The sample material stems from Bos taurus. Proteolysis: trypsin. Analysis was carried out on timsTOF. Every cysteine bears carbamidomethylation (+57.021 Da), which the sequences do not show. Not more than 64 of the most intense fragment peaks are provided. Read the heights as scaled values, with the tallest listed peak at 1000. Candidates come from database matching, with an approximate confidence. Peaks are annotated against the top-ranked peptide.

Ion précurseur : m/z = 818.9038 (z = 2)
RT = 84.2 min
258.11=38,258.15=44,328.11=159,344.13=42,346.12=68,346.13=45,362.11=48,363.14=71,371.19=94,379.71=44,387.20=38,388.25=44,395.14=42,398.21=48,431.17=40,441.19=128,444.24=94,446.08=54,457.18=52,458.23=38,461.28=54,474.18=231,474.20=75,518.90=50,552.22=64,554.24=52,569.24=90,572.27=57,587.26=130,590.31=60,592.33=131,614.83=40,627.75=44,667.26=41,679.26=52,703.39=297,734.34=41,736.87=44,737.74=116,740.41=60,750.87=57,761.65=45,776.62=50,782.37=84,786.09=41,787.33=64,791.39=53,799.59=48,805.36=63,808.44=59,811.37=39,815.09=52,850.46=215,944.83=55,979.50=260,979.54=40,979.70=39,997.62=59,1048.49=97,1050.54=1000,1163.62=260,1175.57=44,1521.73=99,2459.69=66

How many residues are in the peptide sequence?
Number of residues: 14.

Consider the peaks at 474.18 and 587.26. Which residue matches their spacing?
Subtraction gives 113.08, which matches the residue mass of leucine or isoleucine (L/I) (113.08).

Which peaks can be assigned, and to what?
258.11 (int. EQ), 328.11 (b3-H2O), 371.19 (int. EQI), 444.24 (y4-NH3), 474.18 (b4), 587.26 (b5), 590.31 (y5), 703.39 (y6), 787.33 (b7), 850.46 (y7), 979.50 (y8), 1050.54 (y9), 1163.62 (y10)

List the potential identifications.
DTEQIAEFLEQSVK [0.99]

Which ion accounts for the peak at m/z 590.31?
m/z 590.31 is identified as y5, representing the last 5 residues (EQSVK), charge 1+.

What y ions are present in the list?
y5, y6, y7, y8, y9 and y10.

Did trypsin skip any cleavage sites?
It has none.